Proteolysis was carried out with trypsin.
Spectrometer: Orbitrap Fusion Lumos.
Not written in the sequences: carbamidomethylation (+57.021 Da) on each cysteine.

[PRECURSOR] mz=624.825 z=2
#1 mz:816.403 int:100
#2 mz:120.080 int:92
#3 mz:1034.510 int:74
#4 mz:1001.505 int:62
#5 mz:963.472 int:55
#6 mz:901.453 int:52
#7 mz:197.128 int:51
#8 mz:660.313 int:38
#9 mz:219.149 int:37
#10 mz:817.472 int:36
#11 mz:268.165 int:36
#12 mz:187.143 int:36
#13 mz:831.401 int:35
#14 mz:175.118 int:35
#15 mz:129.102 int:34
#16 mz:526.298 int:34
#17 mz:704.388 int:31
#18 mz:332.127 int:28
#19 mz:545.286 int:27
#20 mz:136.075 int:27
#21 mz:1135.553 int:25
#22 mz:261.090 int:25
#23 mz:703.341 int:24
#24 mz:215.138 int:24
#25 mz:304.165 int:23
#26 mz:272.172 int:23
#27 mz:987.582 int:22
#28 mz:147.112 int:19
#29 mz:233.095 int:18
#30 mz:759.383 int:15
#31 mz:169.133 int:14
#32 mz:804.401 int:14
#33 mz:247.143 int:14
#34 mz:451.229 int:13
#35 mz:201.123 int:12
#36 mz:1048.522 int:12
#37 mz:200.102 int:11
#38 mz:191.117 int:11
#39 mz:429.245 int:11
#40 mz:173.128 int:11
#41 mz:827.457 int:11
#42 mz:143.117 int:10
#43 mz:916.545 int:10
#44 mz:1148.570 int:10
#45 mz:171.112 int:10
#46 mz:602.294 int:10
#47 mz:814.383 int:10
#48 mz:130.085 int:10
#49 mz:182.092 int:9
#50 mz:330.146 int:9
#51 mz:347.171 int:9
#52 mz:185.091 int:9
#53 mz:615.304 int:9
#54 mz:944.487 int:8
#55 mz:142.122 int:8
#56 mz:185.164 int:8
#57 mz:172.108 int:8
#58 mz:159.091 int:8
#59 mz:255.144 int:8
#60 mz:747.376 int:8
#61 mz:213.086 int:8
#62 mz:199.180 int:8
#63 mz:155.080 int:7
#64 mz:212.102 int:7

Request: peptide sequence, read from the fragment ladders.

The uncharged mass of the precursor at m/z 624.825 (2+) is 1247.635 Da.

y ladder, read from the C-terminal end, beginning with water plus a proton (19.018):
y1 175.118: +156.100 = R
y2 272.172: +97.054 = P
y4 545.286: +273.114 = a gap that fits C(+57.02) + L/I, or S + W (order open)
y5 660.313: +115.027 = D
y6 759.383: +99.070 = V
y7 816.403: +57.020 = G
y8 963.472: +147.069 = F
y9 1034.510: +71.038 = A
y10 1135.553: +101.043 = T
Step from the final y ion to the whole peptide (MH+): 113.09 = L/I

These singly charged ions give only part of the sequence: LTAFGVD[273.114 Da]PR. L is written for L/I.

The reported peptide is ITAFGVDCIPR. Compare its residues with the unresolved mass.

Gap 273.114 -> C[Carbamidomethyl]I (273.115)
Its calculated mass is 1247.633 Da, and the precursor gives 1247.635.

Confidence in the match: 99%
Fragment matches:
mz,ion
816.403,y7+
120.080,imm(F)
1034.510,y9+
963.472,y8+
197.128,b2-H2O+
660.313,y5+
268.165,b3-H2O+
187.143,a2+
175.118,y1+
545.286,y4+
1135.553,y10+
215.138,b2+
304.165,int. FGV
272.172,y2+
759.383,y6+
255.144,y2-NH3+